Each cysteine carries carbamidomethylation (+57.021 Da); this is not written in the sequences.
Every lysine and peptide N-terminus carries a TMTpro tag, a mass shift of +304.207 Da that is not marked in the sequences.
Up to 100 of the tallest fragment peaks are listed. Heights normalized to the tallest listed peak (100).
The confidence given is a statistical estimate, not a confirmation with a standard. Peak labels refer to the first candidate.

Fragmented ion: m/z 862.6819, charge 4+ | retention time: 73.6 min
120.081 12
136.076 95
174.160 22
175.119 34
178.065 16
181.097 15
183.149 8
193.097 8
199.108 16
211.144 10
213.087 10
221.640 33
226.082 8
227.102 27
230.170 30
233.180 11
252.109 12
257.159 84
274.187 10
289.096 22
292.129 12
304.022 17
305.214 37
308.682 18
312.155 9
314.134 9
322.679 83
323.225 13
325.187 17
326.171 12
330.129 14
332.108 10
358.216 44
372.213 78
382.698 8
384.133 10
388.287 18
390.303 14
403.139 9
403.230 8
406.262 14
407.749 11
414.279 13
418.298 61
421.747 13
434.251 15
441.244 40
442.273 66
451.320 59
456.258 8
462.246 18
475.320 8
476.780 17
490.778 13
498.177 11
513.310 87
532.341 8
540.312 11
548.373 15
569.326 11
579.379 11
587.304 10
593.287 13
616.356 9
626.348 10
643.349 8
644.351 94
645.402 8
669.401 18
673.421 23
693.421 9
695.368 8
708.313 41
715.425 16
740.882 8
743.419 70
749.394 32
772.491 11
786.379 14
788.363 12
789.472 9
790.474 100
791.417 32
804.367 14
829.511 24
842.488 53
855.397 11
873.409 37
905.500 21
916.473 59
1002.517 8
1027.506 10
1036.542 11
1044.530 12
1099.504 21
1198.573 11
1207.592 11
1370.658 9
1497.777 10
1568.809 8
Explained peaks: {"451.320": "y1", "579.379": "y2", "693.421": "y3", "790.474": "y4", "905.500": "y5", "1036.542": "y6", "587.304": "y7++", "1497.777": "y10", "749.394": "y10++", "442.273": "b1", "221.640": "b1++", "513.310": "b2", "257.159": "b2++", "644.351": "b3", "322.679": "b3++", "743.419": "b4", "372.213": "b4++", "842.488": "b5", "421.747": "b5++", "1002.517": "b6", "788.363": "b11++", "740.882": "y10-NH3++", "414.279": "a1", "616.356": "a3", "715.425": "a4", "183.149": "internal IP-CO", "211.144": "internal IP", "213.087": "internal DP", "252.109": "internal NH", "289.096": "internal CQ", "325.187": "internal PLN", "330.129": "internal DDV", "332.108": "internal TDD", "384.133": "internal HMD", "403.139": "internal CQN", "462.246": "internal PLNH", "498.177": "internal NHMD", "593.287": "internal PLNHM", "708.313": "internal PLNHMD", "136.076": "immonium Y", "305.214": "cleaved tag"}
Best match: HAMVVCQNTDDVYIPLNHMDPNQK - very strong
PTMs: only the fixed ones | Formula: C136[13C]14H237N37[15N]4O45S3 | Calculated mass: 3446.7030 Da | Intensity explained: 57% | Bond coverage: 15 of 23 | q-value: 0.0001 | Taxon: Rattus norvegicus | Order taken from the database: Q7-D11, V12-I14, P15-N17

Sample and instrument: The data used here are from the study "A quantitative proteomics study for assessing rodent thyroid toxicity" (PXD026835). The analysed material came from Rattus norvegicus. The sample: strain: Wistar (RjHan:WI), male; material: liver; fraction: 2. Cleaved with trypsin. Fragment spectra were generated by HCD and measured on Q Exactive HF.